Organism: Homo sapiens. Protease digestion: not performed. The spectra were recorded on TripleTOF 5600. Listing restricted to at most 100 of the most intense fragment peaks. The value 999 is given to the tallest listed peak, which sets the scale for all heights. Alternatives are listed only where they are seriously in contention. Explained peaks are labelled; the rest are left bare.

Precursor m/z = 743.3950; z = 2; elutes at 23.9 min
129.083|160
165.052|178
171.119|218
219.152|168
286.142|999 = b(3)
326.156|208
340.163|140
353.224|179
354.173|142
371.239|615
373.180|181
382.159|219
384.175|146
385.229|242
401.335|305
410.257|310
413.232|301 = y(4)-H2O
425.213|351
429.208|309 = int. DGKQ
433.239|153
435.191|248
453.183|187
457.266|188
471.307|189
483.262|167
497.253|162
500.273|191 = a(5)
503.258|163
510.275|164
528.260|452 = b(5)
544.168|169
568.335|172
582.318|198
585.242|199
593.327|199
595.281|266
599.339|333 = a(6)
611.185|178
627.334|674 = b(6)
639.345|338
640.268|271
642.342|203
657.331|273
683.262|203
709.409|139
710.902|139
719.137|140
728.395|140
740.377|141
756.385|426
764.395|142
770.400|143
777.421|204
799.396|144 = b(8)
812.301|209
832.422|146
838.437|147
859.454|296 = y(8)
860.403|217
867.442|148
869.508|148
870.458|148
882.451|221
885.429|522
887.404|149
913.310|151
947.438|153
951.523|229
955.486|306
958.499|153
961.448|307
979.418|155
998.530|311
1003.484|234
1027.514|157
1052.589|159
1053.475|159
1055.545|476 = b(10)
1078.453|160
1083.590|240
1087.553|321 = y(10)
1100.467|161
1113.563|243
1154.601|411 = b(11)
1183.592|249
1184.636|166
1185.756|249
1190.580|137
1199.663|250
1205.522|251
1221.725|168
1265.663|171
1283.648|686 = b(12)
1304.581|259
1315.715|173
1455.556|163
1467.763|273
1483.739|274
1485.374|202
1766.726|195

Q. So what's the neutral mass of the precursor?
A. The calculation (m/z − 1.00728) × 2 returns 1484.775 Da.

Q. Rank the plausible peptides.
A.
1) VADIEVDGKQVELA (99%)

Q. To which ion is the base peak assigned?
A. At m/z 286.142 the ion is b(3), which denotes the first 3 residues (VAD), charge 1+.